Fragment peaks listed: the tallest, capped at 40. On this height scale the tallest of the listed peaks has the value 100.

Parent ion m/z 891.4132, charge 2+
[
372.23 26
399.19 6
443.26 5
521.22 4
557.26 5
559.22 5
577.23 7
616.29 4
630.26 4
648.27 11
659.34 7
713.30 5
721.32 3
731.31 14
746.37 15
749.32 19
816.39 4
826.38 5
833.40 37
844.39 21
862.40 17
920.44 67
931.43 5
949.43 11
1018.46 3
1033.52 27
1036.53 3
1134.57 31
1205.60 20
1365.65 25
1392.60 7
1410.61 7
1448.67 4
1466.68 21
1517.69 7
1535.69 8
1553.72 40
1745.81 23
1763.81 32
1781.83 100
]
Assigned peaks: {"y3": 372.23, "y4": 443.26, "y6": 659.34, "y7": 746.37, "y8": 833.40, "y9": 920.44, "y10": 1033.52, "y11": 1134.57, "y12": 1205.60, "y13": 1365.65, "y14": 1466.68, "y15": 1553.72, "b5": 577.23, "b6": 648.27, "b7": 749.32, "b8": 862.40, "b9": 949.43, "b14": 1410.61, "y14-H2O": 1448.67, "b4-H2O": 399.19, "b5-H2O": 559.22, "b6-H2O": 630.26, "b7-H2O": 731.31, "b8-H2O": 844.39, "b9-H2O": 931.43, "b10-H2O": 1018.46, "b14-H2O": 1392.60, "a7": 721.32, "p": 1781.83}
Best hit: DISTC(cam)ATLSSSDTAPQK, probability 99%
Mods: carbamidomethylation on C5
Elemental formula: C71H120N20O31S
Calculated monoisotopic mass: 1780.8149 Da
Mass error: -1.7 ppm
Share of listed intensity explained: 85%
Bond coverage: 12 of 16
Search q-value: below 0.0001

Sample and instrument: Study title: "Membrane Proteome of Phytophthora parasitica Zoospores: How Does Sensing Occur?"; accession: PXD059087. Species of origin: Phytophthora nicotianae. Sample details: material: zoospore flagella membrane fraction; time: zoospore stage; medium: V8 liquid medium, then 2% water agar for 7 days, zoospores released in water; extract: membrane-enriched (Mem-PER), SDS-PAGE gel band in-gel tryptic digest. The digest was prepared with trypsin. Recorded on timsTOF Pro.